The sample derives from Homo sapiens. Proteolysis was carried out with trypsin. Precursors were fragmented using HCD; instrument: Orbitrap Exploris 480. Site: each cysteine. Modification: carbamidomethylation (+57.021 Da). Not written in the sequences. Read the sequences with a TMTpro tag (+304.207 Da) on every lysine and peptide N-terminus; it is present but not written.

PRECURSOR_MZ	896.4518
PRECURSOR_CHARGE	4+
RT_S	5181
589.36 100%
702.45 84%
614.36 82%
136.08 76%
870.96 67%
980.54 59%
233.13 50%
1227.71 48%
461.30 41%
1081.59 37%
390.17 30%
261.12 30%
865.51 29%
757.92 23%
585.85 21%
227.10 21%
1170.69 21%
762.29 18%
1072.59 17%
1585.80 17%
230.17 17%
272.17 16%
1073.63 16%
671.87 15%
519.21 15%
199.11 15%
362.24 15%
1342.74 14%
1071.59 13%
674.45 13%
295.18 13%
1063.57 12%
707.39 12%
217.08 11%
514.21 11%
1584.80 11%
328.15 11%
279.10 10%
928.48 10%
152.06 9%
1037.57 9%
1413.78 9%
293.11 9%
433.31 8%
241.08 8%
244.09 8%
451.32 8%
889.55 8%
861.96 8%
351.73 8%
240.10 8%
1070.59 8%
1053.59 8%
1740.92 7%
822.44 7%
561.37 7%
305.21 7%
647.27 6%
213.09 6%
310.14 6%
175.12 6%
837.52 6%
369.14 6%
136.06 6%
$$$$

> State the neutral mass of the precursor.
Mass (neutral) 3581.778 Da, computed as (m/z − 1.00728) × 4.

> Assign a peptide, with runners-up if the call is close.
GVQLYDTPYEEQDPETADGPPSGQKPR
Probability: 99%

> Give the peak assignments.
imm Y at 136.08; y1 at 175.12; internal-TP at 199.11; internal-DP at 213.09; internal-DT at 217.08; internal-PE at 227.10; internal-PY-CO at 233.13; internal-QD at 244.09; internal-PY at 261.12; y2 at 272.17; internal-YD at 279.10; internal-YE at 293.11; cleaved tag at 305.21; internal-PET-H2O at 310.14; internal-PET at 328.15; b1 at 362.24; internal-PYE at 390.17; a2 at 433.31; b2 at 461.30; internal-PETAD at 514.21; internal-PYEE at 519.21; a3 at 561.37; y8^2 at 585.85; b3 at 589.36; y9^2 at 614.36; internal-PYEEQ at 647.27; y10^2 at 671.87; a4 at 674.45; b4 at 702.45; y11^2 at 707.39; y12^2 at 757.92; internal-PYEEQD at 762.29; y13^2 at 822.44; a5 at 837.52; y14-H2O^2 at 861.96; b5 at 865.51; y14^2 at 870.96; y5 at 889.55; y15^2 at 928.48; b6 at 980.54; a7 at 1053.59; b7-H2O at 1063.57; y7 at 1073.63; b7 at 1081.59; y8 at 1170.69; y9 at 1227.71; y10 at 1342.74; y11 at 1413.78; y14 at 1740.92

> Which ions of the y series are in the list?
y1, y2, y5, y7, y8, y9, y10, y11, y12, y13, y14 and y15.